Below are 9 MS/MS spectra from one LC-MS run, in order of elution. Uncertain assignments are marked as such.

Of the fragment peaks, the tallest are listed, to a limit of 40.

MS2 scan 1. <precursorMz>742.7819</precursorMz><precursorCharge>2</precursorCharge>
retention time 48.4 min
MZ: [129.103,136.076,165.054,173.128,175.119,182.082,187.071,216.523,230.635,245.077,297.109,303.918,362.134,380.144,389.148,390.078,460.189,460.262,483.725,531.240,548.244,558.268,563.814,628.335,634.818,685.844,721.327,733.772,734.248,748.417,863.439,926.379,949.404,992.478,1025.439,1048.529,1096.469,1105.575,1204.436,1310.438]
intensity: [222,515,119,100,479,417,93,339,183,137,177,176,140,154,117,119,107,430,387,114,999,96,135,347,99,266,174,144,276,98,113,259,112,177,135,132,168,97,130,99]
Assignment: C[+39.9949]MDENNYDRER
Match probability: 0.35
Lower-ranked matches: another sequence or form [0.65]
Explained peaks: 175.119 = y1 | 460.262 = y3 | 483.725 = y7++ | 548.244 = y8++ | 390.078 = b3 | 1310.438 = b10 | 558.268 = y4-NH3 | 721.327 = y5-NH3 | 949.404 = y7-NH3 | 733.772 = precursor-H2O++ | 245.077 = int DE | 136.076 = immonium Y

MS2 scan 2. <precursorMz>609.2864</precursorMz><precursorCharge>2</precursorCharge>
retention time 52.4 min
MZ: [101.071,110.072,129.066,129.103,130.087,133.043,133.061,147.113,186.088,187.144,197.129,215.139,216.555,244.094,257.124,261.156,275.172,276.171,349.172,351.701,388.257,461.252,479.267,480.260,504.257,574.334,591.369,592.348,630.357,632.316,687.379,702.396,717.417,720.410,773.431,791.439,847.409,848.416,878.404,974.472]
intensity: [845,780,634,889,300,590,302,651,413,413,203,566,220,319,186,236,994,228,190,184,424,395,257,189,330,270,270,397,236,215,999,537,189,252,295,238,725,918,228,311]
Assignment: N[+0.9840]QDNLQGWNK
Match probability: 0.45
Lower-ranked matches: NQ[+0.9840]DNLQGWNK [0.30]; another sequence or form [0.25]
Explained peaks under the best match: 147.113 = y1 | 261.156 = y2 | 504.257 = y4 | 632.316 = y5 | 974.472 = y8 | 244.094 = b2 | 129.103 = y1-H2O | 130.087 = y1-NH3 | 101.071 = immonium Q

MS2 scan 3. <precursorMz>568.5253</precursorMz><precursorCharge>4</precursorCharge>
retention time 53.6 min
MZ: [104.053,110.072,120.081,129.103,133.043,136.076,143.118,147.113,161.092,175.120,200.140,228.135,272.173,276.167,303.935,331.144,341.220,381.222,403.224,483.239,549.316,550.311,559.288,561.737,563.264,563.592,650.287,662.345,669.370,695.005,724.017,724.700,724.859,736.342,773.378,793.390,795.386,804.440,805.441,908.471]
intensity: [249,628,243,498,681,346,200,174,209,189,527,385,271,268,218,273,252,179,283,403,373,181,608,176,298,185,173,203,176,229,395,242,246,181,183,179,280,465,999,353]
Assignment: TSNRPLMVIHHLDEC[+57.0215]PHSQ
Match probability: 0.40
Lower-ranked matches: another sequence or form [0.60]
Explained peaks: 561.737 = y9++ | 736.342 = y12++ | 695.005 = y17+++ | 724.017 = y18+++ | 669.370 = b6 | 161.092 = a2 | 104.053 = immonium M | 110.072 = immonium H | 133.043 = immonium C(cam)

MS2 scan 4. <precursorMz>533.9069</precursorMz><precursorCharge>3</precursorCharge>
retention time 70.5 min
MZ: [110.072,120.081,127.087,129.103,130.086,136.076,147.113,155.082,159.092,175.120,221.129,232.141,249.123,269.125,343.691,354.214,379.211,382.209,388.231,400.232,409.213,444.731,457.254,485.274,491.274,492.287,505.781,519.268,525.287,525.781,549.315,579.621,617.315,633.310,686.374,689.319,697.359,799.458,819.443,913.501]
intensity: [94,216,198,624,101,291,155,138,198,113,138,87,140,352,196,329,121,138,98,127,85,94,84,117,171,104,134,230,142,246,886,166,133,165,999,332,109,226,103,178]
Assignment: DGNYRGDPNWFMK
Match probability: 0.60
Lower-ranked matches: another sequence or form [0.40]
Explained peaks: 147.113 = y1 | 129.103 = y1-H2O | 130.086 = y1-NH3 | 120.081 = immonium F | 136.076 = immonium Y | 159.092 = immonium W

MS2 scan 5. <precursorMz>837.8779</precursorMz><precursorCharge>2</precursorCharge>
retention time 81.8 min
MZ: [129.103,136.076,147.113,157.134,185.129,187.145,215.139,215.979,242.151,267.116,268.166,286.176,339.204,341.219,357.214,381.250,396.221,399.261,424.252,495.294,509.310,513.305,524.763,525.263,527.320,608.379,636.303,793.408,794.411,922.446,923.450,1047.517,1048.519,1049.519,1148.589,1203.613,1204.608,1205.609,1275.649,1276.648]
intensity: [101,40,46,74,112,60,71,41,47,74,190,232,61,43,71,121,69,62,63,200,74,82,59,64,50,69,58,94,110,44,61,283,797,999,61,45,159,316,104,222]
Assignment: MYTDIQ[+0.9840]EPMFTAAR
Match probability: 0.50
Lower-ranked matches: another sequence or form [0.50]
Explained peaks: 793.408 = y7 | 922.446 = y8 | 267.116 = a2 | 136.076 = immonium Y

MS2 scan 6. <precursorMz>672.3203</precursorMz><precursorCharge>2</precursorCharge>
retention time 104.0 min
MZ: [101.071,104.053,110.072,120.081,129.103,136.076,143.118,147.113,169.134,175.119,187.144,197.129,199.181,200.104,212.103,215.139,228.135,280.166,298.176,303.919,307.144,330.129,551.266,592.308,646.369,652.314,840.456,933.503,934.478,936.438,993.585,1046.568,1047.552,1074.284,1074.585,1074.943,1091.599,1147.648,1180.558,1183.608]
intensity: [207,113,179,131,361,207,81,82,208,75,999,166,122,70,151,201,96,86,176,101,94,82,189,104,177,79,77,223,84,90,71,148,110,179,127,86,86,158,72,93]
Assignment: YMIFHTPFC[+57.0215]K
Match probability: 0.95
Modified residues: carbamidomethylation on C9 | Chemical formula: C64H90N14O14S2 | Calculated monoisotopic mass: 1342.6202 Da | Order taken from the database: M2-I3, F4-H5, P7-F8
Explained peaks: 147.113 = y1 | 307.144 = y2 | 551.266 = y4 | 652.314 = y5 | 936.438 = y7 | 1180.558 = y9 | 129.103 = y1-H2O | 104.053 = immonium M | 110.072 = immonium H | 120.081 = immonium F | 136.076 = immonium Y

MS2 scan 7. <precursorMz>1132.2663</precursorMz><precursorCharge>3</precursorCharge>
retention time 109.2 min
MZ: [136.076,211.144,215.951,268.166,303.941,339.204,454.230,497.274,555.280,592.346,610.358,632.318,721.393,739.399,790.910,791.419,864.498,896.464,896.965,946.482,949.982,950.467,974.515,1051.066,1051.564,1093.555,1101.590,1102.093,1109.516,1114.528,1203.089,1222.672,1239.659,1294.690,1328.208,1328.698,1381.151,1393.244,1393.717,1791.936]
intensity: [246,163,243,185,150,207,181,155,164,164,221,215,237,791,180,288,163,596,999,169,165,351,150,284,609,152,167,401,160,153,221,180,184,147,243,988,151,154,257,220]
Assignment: APVAGTLEPDAAVTPIVPNPASLTHSLAAIC[+57.0215]SPR isolated at M+1
Match probability: 0.35
Lower-ranked matches: APVAGTLEPDAAVTPIVPN[+0.9840]PASLTHSLAAIC[+57.0215]SPR [0.20]; another sequence or form [0.45]
Explained peaks under the best match: 632.318 = y5 | 974.515 = y9 | 790.910 = y15++ | 1791.936 = y17 | 896.464 = y17++ | 1051.066 = y20++ | 1101.590 = y21++ | 1328.208 = y26++ | 268.166 = b3 | 339.204 = b4 | 497.274 = b6 | 610.358 = b7 | 739.399 = b8 | 1093.555 = b12 | 592.346 = b7-H2O | 721.393 = b8-H2O | 454.230 = int PDAAV | 555.280 = int PDAAVT | 791.419 = y15++ M+1 | 896.965 = y17++ M+1 | 1051.564 = y20++ M+1 | 1102.093 = y21++ M+1

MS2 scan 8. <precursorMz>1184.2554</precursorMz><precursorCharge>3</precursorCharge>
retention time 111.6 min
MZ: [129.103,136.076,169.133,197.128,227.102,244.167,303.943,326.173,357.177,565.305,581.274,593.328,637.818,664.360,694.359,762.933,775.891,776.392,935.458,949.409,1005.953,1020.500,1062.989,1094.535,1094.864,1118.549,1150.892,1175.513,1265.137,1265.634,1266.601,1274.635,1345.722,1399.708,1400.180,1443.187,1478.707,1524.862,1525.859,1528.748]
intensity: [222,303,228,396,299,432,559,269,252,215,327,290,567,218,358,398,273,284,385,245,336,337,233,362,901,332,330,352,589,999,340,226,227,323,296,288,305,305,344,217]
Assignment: VPAPEVASGPDPEEEIRMDLSPDLISAC[+57.0215]LALEK isolated at M+2
Match probability: 0.60
Lower-ranked matches: another sequence or form [0.40]
Explained peaks: 1265.137 = y22++ | 1399.708 = y25++ | 1443.187 = y26++ | 1478.707 = y27++ | 1094.535 = y30+++ | 197.128 = b2 | 593.328 = b6 | 664.360 = b7 | 1020.500 = b11 | 129.103 = y1-H2O | 1400.180 = b27-NH3++ | 169.133 = a2 | 326.173 = int PEV | 1094.864 = y30+++ M+1 | 1265.634 = y22++ M+1

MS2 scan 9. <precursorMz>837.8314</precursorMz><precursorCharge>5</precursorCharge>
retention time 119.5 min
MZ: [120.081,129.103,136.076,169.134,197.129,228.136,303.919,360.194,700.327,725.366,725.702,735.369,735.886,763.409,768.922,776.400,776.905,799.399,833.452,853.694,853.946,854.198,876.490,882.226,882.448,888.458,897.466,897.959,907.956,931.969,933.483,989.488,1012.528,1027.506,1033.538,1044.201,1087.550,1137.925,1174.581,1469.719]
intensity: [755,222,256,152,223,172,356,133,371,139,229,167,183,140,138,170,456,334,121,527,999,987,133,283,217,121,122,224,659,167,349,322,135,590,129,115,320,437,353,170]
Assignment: LNDGN[+0.9840]FIPALGFGTYKPEEVNENKPLEAIHLALEAGFR
Match probability: 0.20
Lower-ranked matches: LNDGNFIPALGFGTYKPEEVNEN[+0.9840]KPLEAIHLALEAGFR [0.15]; LNDGNFIPALGFGTYKPEEVN[+0.9840]ENKPLEAIHLALEAGFR [0.10]; another sequence or form [0.55]
Explained peaks under the best match: 763.409 = y7 | 876.490 = y8 | 768.922 = y14++ | 228.136 = b2 | 120.081 = immonium F | 136.076 = immonium Y

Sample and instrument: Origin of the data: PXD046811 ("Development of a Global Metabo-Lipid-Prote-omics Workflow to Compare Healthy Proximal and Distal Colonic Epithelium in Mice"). The biological source of the sample is Mus musculus. MTBE/MeOH/NH4Cl extraction; protein pellet lysed in urea, reduced, alkylated, trypsin digested, C18 desalted; nanoLC Q Exactive HF-X, DDA, positive mode. Conditions of this sample: genotype: wild type; health: healthy. Protease used: trypsin. Recorded with HCD fragmentation (instrument: Q Exactive HF-X).